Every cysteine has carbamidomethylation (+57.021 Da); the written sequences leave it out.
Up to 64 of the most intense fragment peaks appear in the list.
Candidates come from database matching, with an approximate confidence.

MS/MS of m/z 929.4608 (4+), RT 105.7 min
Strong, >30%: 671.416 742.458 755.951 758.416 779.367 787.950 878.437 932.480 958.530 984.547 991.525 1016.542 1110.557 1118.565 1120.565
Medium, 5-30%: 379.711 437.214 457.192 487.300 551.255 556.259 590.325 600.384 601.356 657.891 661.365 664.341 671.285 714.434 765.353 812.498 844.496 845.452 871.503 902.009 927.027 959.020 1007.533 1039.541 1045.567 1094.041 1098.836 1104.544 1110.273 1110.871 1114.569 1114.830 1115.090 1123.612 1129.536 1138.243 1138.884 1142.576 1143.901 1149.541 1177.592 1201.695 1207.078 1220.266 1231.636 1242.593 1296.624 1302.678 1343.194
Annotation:
ion	m/z
y4+	487.300
y5+ +L	600.384
y6+ +A	671.416
y7+ +A	742.458
y8+ +E	871.503
y9+ +S	958.530
y10+ +C	1118.565
y11+ +L	1231.636
y12+ +A	1302.678
b4+	457.192
b5+ +V	556.259
b6+ +D	671.285
b23++	1207.078
b24++ +A	1242.593
Matches:
  [+42.0106]-LADDVDLEQVANETHGHVGADLAALCSEAALQAIR (35%)
  none of these (65%)
Precursor neutral mass: 3713.814 Da

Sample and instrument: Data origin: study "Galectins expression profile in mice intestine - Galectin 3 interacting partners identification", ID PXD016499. The origin of the sample is Mus musculus. The sample: strain: C57BL/6; material: jejunum enterocytes. Proteins were cut into peptides with trypsin. Fragmentation: HCD.